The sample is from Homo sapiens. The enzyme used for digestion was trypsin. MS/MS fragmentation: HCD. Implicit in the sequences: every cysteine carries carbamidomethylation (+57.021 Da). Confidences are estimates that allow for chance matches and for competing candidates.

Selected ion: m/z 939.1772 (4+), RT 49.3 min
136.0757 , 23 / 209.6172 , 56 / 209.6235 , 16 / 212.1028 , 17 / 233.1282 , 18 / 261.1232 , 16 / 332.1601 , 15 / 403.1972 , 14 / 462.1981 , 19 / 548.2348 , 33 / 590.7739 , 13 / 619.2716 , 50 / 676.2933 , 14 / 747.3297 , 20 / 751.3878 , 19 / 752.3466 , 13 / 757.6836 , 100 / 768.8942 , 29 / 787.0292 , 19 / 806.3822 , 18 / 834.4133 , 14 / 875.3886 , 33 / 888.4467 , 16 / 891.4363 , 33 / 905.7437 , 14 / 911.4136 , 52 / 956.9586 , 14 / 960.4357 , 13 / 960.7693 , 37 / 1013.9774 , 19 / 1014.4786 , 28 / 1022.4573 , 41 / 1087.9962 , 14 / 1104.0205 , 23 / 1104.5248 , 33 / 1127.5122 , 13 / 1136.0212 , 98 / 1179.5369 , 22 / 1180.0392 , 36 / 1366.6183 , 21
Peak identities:
m/z 751.3878: y7
m/z 888.4467: y8 +H
m/z 768.8942: y15 2+
m/z 834.4133: y16 2+ +M
m/z 891.4363: y17 2+ +N
m/z 956.9586: y18 2+ +M
m/z 1013.9774: y19 2+ +N
m/z 1136.0212: y21 2+ +PM(+15.99)
m/z 757.6836: y21 3+
m/z 1179.5369: y22 2+ +S
m/z 1366.6183: y25 2+ +PNY
m/z 911.4136: y25 3+
m/z 960.4357: y26 3+ +F
m/z 548.2348: b5
m/z 619.2716: b6 +A
m/z 676.2933: b7 +G
m/z 747.3297: b8 +A
m/z 875.3886: b9 +Q
m/z 1022.4573: b10 +F
m/z 1104.0205: y21-CH4SO 2+
m/z 1127.5122: y21-NH3 2+
m/z 212.1028: int PN
m/z 233.1282: int PY-CO
m/z 261.1232: int PY
m/z 332.1601: int PYA
m/z 403.1972: int PYAA
m/z 462.1981: int PNYS
m/z 136.0757: imm. Y
m/z 960.7693: y26 3+ M+1
m/z 1014.4786: y19 2+ M+1
m/z 1104.5248: y21-CH4SO 2+ M+1
m/z 1180.0392: y22 2+ M+1
Best match: TDPYAAGAQFPNYSPM(+15.99)NMNMGVNVAAHHGPGAFFR
Estimated probability: 0.90
Mods: oxidation on M16
Chemical formula: C166H237N47O48S3
Calculated monoisotopic mass: 3752.6711 Da
Mass error: +2.3 ppm
Cleavages seen: 15 of 34